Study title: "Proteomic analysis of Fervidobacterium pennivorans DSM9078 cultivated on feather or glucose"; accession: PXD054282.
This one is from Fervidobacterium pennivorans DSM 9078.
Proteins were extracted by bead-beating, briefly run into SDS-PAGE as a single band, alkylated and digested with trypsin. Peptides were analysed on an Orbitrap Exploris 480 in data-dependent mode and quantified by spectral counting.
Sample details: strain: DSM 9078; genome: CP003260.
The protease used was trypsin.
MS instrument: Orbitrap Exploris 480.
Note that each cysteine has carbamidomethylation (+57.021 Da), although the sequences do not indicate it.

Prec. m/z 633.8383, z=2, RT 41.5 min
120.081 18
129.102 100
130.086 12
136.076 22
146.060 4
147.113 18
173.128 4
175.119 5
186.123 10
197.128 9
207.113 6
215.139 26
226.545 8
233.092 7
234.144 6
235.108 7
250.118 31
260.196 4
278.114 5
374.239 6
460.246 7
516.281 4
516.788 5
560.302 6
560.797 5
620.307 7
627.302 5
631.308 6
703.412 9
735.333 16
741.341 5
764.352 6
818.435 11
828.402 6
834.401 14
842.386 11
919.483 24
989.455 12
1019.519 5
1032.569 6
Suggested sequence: FSITDSKDVVR (0.99)
Mods: none
Calculated mass: 1265.6616 Da
Precursor error: +0.4 ppm
Backbone bonds with an ion: 6 of 10
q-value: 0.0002
Measured neutral mass: 1265.662 Da
Ion assignments:
120.081 18 (Imm-F)
129.102 100 (?)
130.086 12 (?)
136.076 22 (?)
146.060 4 (?)
147.113 18 (?)
173.128 4 (?)
175.119 5 (y_1)
186.123 10 (?)
197.128 9 (?)
207.113 6 (a_2)
215.139 26 (?)
226.545 8 (?)
233.092 7 (?)
234.144 6 (?)
235.108 7 (b_2)
250.118 31 (?)
260.196 4 (?)
278.114 5 (?)
374.239 6 (?)
460.246 7 (y_8++)
516.281 4 (?)
516.788 5 (y_9++)
560.302 6 (y_10++)
560.797 5 (?)
620.307 7 (?)
627.302 5 (?)
631.308 6 (?)
703.412 9 (y_6)
735.333 16 (?)
741.341 5 (?)
764.352 6 (?)
818.435 11 (y_7)
828.402 6 (?)
834.401 14 (?)
842.386 11 (?)
919.483 24 (y_8)
989.455 12 (?)
1019.519 5 (?)
1032.569 6 (y_9)